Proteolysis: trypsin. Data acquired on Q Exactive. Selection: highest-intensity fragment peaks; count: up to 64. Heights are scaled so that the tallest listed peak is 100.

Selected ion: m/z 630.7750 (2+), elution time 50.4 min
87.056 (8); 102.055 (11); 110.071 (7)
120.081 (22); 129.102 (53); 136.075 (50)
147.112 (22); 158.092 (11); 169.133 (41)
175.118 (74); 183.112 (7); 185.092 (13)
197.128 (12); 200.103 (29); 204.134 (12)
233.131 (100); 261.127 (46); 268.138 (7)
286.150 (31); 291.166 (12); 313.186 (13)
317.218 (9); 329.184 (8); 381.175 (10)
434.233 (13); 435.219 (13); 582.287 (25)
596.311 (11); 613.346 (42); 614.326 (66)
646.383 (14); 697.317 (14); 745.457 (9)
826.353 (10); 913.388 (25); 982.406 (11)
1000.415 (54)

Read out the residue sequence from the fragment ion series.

The 2+ precursor ion, m/z 630.7750, has neutral mass 1259.535 Da.

In the y series, reading runs from the C-terminus and begins at water plus a proton (19.018):
y1 147.112: +128.094 = K
y2 204.134: +57.022 = G
y3 291.166: +87.032 = S
y5 435.219: +144.053 = a gap that fits G + S (order open)
y6 582.287: +147.068 = F
y7 697.317: +115.030 = D
y8 826.353: +129.036 = E
y9 913.388: +87.035 = S
y10 1000.415: +87.027 = S
Step from the final y ion to the whole peptide (MH+): 260.13 = a gap that fits L/I + M(+15.99), or P + Y (order open)

Together the steps give (260.13 Da)SSEDF(144.053 Da)SGK, with each open stretch written as its mass.

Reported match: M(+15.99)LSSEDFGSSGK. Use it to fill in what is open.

260.13: M(+15.99)L, 260.119 by calculation
144.053: GS, 144.053 by calculation
The peptide's calculated mass is 1259.534 Da.

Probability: 0.99
Matched peaks:
102.055	Imm-E
120.081	Imm-F
129.102	y1-H2O
147.112	y1
197.128	b2-CH4SO
204.134	y2
233.131	a2
261.127	b2
291.166	y3
435.219	y5
582.287	y6
697.317	y7
826.353	y8
913.388	y9
982.406	y10-H2O
1000.415	y10